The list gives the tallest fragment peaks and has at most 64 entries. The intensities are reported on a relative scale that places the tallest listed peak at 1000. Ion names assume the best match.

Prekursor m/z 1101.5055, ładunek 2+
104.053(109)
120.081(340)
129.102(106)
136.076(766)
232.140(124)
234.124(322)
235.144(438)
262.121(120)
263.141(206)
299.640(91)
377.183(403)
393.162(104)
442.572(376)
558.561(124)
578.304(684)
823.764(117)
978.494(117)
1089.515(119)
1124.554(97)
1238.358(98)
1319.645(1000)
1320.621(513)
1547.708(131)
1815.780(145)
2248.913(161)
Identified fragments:
104.053 → Imm-M
120.081 → Imm-F
136.076 → Imm-Y
232.140 → y2
234.124 → int(NF-28)
235.144 → a2
262.121 → int(NF)
263.141 → b2
377.183 → b3
393.162 → int(NFM)
578.304 → y5
978.494 → y9
1089.515 → y10-18
1319.645 → y12
1547.708 → y14
Proposed sequence: YVNFMNNPDEETAVAQFGR (90%)
Mass error: +5.3 ppm
Explained intensity: 73%
Bonds covered: 7 of 18
Neutral mass: 2200.996 Da
Order not shown by the fragments: Y1-V2, F4-M5, P8-E10, E11-V14, A15-F17, G18-R19

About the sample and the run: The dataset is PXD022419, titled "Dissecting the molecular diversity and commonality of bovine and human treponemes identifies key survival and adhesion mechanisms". Sample conditions: organism: Treponema sp. T19; material: cell pellet. Enzymatic digestion was performed using trypsin. Run on Q Exactive.